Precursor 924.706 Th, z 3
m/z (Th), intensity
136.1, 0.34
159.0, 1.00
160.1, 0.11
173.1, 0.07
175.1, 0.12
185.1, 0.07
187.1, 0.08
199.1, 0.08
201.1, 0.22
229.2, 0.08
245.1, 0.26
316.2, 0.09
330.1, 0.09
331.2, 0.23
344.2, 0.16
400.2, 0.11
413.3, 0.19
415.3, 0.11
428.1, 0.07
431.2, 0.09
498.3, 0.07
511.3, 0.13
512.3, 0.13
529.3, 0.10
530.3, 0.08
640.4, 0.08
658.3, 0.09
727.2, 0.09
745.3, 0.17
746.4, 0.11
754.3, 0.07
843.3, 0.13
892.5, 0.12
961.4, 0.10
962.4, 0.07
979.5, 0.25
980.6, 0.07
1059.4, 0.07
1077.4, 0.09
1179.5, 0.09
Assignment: unknown

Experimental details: Origin (species): Mus musculus. Source instrument: Orbitrap Fusion Lumos. Fragment m/z values are accurate only to about 0.5.